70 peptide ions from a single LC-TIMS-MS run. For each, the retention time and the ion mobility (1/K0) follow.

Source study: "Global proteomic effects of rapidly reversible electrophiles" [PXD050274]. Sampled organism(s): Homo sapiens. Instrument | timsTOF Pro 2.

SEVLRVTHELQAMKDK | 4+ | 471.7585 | 26.0 min | 0.794
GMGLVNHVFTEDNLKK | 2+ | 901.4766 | 29.0 min | 1.151
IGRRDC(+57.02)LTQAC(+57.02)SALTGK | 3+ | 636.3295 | 24.0 min | 0.881
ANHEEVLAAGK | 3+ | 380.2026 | 16.2 min | 0.718
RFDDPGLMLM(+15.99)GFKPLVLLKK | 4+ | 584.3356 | 41.9 min | 0.861
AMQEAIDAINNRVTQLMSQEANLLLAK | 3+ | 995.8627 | 53.9 min | 1.184
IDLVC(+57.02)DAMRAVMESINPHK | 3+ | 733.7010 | 49.9 min | 0.977
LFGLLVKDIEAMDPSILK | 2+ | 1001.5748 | 50.4 min | 1.270
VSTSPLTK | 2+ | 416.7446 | 18.5 min | 0.760
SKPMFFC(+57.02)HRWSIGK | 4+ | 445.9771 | 27.6 min | 0.761
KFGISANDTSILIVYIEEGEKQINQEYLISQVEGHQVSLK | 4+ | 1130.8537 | 51.4 min | 1.265
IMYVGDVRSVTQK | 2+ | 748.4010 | 27.4 min | 1.058
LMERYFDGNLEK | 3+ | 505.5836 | 28.9 min | 0.784
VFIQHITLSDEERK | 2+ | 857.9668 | 26.7 min | 1.126
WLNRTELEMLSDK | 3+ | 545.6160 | 33.5 min | 0.780
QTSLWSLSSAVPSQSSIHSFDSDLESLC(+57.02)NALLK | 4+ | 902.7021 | 53.4 min | 1.137
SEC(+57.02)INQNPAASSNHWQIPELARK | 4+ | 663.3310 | 30.4 min | 0.918
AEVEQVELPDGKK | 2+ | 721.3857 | 23.5 min | 0.993
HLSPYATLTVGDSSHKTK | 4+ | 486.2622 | 22.1 min | 0.789
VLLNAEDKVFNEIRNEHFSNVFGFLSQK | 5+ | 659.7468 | 45.2 min | 0.873
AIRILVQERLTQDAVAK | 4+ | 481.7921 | 29.2 min | 0.833
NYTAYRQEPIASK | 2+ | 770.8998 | 20.2 min | 1.009
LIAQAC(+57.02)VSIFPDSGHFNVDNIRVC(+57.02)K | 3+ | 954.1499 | 38.0 min | 0.957
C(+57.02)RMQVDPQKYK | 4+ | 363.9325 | 18.3 min | 0.712
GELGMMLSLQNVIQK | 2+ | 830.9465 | 44.4 min | 1.106
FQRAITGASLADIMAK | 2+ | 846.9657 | 34.3 min | 1.111
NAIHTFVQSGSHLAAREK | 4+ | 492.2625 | 23.9 min | 0.764
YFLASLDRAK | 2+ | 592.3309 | 29.2 min | 0.963
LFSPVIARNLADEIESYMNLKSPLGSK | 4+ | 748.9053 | 51.3 min | 0.964
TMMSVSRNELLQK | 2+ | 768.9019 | 26.7 min | 1.067
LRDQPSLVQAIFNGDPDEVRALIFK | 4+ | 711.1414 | 48.4 min | 0.954
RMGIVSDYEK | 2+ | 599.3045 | 22.2 min | 0.927
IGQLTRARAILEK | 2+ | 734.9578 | 24.2 min | 1.055
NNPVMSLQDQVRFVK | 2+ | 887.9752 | 34.1 min | 1.139
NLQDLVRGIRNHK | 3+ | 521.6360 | 28.5 min | 0.799
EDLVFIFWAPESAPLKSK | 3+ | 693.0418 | 47.4 min | 0.952
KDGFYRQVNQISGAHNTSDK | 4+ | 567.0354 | 20.4 min | 0.860
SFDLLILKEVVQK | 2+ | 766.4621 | 43.5 min | 1.062
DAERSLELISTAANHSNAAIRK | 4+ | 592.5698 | 29.3 min | 0.867
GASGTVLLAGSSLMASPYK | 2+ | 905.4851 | 38.7 min | 1.224
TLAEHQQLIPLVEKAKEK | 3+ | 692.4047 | 26.2 min | 0.982
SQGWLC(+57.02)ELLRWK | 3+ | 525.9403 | 45.1 min | 0.793
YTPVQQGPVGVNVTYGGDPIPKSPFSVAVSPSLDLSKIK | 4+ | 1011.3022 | 42.4 min | 1.176
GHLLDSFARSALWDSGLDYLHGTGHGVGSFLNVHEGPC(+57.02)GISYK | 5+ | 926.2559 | 43.3 min | 1.090
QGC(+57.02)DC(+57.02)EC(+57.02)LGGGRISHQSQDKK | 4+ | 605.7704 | 15.2 min | 0.842
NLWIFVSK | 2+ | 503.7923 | 41.6 min | 0.827
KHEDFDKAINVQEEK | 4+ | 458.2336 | 19.8 min | 0.780
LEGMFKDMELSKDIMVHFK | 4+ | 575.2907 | 39.5 min | 0.816
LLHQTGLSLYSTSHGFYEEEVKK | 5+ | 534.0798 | 29.7 min | 0.841
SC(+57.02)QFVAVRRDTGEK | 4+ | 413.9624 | 18.5 min | 0.721
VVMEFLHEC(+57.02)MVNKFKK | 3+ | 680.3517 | 31.7 min | 0.906
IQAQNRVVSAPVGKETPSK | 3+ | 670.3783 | 18.9 min | 0.935
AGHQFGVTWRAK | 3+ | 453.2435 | 22.4 min | 0.790
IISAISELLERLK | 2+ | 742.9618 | 46.9 min | 1.084
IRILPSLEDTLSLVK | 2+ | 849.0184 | 43.8 min | 1.125
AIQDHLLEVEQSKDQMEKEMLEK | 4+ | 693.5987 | 33.6 min | 0.936
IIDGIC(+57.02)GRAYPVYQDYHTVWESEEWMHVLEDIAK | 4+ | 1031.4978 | 49.0 min | 1.163
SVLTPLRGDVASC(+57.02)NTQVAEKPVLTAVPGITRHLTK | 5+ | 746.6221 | 33.6 min | 1.002
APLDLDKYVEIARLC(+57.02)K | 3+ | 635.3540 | 38.0 min | 0.914
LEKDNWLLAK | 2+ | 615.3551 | 28.9 min | 0.952
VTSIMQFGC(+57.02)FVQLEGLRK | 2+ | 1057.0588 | 43.5 min | 1.264
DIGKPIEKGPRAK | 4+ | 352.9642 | 14.5 min | 0.722
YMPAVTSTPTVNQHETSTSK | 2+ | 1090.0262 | 23.7 min | 1.215
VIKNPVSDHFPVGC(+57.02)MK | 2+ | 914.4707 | 28.4 min | 1.137
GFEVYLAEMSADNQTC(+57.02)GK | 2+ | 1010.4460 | 39.4 min | 1.214
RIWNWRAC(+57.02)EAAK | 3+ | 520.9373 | 23.9 min | 0.841
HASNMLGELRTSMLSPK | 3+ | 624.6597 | 31.9 min | 0.944
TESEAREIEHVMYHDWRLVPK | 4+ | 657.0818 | 34.0 min | 0.893
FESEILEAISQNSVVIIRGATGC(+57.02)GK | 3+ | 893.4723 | 49.2 min | 1.131
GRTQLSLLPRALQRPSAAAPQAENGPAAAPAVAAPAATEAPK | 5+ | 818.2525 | 31.5 min | 1.078